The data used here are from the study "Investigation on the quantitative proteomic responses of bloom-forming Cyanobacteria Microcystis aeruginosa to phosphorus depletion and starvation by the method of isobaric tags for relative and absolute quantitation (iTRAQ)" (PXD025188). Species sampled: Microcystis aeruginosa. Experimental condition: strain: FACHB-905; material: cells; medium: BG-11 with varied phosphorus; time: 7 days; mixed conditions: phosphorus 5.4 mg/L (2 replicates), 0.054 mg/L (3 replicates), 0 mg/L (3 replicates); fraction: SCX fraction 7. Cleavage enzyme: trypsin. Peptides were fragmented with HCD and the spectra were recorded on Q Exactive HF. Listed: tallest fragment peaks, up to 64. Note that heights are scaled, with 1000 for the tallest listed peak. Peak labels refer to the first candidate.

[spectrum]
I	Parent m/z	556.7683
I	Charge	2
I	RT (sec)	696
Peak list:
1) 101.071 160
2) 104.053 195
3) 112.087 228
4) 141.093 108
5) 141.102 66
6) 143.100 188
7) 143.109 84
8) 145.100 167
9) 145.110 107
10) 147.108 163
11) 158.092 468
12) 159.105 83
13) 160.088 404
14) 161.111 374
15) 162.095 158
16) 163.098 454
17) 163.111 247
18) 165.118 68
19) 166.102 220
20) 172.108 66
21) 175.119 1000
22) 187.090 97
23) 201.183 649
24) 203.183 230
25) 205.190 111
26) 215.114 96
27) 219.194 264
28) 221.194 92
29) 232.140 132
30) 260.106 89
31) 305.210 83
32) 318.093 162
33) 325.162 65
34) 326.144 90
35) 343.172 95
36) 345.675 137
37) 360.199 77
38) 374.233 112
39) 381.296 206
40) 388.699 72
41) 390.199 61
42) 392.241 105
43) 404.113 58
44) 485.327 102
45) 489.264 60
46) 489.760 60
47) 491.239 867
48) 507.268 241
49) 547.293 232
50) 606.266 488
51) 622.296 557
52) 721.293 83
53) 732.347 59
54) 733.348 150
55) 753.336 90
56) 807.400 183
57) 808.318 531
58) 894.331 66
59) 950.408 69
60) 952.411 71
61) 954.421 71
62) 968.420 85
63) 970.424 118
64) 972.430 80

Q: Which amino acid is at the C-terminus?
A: R = arginine.

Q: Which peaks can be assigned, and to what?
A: 101.071 imm(Q) | 104.053 imm(M) | 112.087 imm(R-NH3) | 158.092 y(1)-NH3 | 175.119 y(1) | 215.114 y(2)-NH3 | 232.140 y(2) | 305.210 tag ion | 343.172 y(3)-NH3 | 360.199 y(3) | 392.241 b(1) | 489.264 b(2)-H2O | 491.239 y(4) | 507.268 b(2) | 606.266 y(5) | 622.296 b(3) | 721.293 y(6) | 753.336 b(4)

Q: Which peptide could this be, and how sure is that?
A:
1) [iTRAQ8plex]-SDDMQGR | 0.99

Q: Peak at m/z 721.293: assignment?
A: m/z 721.293 = y(6); the last 6 residues (DDMQGR), charge 1+.

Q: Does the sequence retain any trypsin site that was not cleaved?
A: Missed sites: 0.